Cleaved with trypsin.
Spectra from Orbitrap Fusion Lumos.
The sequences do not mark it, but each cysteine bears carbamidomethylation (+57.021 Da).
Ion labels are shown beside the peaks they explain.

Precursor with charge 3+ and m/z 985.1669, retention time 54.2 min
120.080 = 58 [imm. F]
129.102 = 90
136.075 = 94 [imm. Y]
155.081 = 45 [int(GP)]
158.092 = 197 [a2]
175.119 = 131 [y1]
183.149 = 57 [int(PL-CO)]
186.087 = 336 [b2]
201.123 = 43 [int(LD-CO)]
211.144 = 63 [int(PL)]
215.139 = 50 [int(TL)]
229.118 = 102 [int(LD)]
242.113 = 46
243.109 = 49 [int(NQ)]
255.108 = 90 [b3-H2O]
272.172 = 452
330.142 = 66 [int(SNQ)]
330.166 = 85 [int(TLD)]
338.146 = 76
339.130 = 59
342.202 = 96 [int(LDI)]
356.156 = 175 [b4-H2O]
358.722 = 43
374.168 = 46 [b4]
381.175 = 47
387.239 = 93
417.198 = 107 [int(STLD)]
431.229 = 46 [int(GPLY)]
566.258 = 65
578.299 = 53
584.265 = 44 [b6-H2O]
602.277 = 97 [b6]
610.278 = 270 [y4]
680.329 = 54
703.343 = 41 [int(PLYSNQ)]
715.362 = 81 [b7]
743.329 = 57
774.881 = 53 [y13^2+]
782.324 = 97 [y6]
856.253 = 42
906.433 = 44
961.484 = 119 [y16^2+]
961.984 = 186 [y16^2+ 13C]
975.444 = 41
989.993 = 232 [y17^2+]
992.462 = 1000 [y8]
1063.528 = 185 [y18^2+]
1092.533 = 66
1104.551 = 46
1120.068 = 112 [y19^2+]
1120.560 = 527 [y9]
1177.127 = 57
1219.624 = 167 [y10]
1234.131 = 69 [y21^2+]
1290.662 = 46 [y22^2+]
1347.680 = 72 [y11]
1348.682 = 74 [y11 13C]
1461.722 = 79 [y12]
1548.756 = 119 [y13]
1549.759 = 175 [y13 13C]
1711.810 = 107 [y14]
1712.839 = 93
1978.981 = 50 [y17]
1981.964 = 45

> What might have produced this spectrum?
  NASTLDIIFGPLYSNQVKPLGDFCQR: 0.99

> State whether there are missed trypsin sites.
Missed cleavages: none.

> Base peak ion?
m/z 992.462 = y8; the last 8 residues (PLGDFCQR), charge 1+.

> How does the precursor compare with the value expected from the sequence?
Against the calculated m/z of 985.1674, the error is -0.5 ppm.